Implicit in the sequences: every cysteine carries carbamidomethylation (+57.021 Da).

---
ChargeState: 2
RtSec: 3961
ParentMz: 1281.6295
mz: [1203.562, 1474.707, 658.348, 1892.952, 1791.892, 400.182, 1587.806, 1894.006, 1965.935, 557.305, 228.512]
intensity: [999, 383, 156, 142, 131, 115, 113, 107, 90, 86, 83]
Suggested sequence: AAADAAQATGFLSALPEGFDTPVGER
Probability correct: 0.90
Other possibilities: none close
Error: +1.8 ppm
Share of listed intensity explained: 88%
Backbone bonds with an ion: 8 of 25
Protein: Multidrug/protein/lipid ABC transporter family, ATP-binding and permease protein (CCNA_03383, A0A0H3CD50)
Protein positions: 484-509
Ions assigned: 557.31 is y5 | 658.35 is y6 | 1203.56 is y11 | 1474.71 is y14 | 1587.81 is y15 | 1791.89 is y17 | 1892.95 is y18 | 400.18 is b5

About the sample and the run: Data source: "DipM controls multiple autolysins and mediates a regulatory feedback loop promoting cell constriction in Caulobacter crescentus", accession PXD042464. Biological source: Caulobacter vibrioides. Sample details: strain: NA1000 derivative; material: cells; extract: anti-FLAG co-immunoprecipitation after formaldehyde crosslinking. Proteolysis was carried out with trypsin. Instrument: Q Exactive Plus; fragmentation: HCD.